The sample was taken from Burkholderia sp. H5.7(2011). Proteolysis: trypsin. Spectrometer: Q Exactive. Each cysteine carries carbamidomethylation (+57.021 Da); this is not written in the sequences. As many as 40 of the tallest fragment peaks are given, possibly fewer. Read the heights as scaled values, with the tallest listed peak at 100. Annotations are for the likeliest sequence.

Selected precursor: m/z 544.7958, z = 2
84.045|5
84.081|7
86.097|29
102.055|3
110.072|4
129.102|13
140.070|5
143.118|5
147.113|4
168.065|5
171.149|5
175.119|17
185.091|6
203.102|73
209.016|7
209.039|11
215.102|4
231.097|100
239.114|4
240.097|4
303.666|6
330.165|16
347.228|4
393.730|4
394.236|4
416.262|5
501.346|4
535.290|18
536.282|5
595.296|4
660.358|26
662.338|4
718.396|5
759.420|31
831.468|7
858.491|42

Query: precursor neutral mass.
1087.577 Da, the result of (m/z minus 1.00728) times 2.

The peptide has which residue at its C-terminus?
Residue: lysine (K).

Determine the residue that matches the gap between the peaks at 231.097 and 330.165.
The gap is 99.068, which matches valine (V), residue mass 99.068.

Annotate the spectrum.
y1 +K (147.113) | y3 +TV (347.228) | y6 +DPT (660.358) | y7 +V (759.420) | y8 +V (858.491) | b2 +TE (231.097) | b3 +V (330.165) | y1-H2O (129.102) | a2 (203.102) | p-NH3++ (536.282) | int(VD) (215.102) | E-H2O immonium (84.045) | K-NH3 immonium (84.081) | E immonium (102.055)

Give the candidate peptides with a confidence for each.
TEVVDPTTVK, secure, 99%